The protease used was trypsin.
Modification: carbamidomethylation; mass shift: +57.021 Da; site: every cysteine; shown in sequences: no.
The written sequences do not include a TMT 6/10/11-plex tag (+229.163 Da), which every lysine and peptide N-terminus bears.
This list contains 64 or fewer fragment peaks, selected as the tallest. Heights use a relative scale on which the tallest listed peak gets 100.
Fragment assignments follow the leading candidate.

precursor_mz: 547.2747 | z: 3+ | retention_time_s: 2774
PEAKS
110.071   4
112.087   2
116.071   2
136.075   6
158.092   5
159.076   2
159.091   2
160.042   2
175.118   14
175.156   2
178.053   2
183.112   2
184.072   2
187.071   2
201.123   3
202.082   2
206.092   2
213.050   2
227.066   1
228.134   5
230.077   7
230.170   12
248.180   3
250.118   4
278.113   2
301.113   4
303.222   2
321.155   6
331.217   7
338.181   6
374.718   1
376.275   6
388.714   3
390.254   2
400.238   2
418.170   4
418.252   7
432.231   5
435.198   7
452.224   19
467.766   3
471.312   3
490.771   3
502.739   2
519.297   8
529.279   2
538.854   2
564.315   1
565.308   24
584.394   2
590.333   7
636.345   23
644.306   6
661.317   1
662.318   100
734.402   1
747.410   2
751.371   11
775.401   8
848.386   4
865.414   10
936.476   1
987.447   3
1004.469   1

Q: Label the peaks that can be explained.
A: 175.118 [y1 +R]; 338.181 [y2 +Y]; 452.224 [y3 +N]; 565.308 [y4 +L]; 636.345 [y5 +A]; 751.371 [y6 +D]; 865.414 [y7 +N]; 331.217 [b1 +T]; 418.252 [b2 +S]; 662.318 [b4 +ED]; 775.401 [b5 +I]; 1004.469 [b7 +ND]; 158.092 [y1-17]; 321.155 [y2-17]; 435.198 [y3-17]; 848.386 [y7-17]; 400.238 [b2-18]; 529.279 [b3-18]; 644.306 [b4-18]; 987.447 [b7-17]; 303.222 [a1]; 390.254 [a2]; 519.297 [a3]; 747.410 [a5]; 159.076 [internal DA-28]; 187.071 [internal DA]; 202.082 [internal ND-28]; 228.134 [internal IN]; 230.077 [internal ND]; 250.118 [internal NY-28]; 278.113 [internal NY]; 301.113 [internal NDA]; 112.087 [immonium R-17]; 136.075 [immonium Y]; 230.170 [cleaved tag]

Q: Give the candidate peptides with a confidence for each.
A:
#1 TSEDINDALNYR - secure

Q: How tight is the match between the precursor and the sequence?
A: Using the theoretical m/z of 547.2757, one obtains an error of -1.8 ppm.

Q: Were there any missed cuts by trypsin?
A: Count: 0.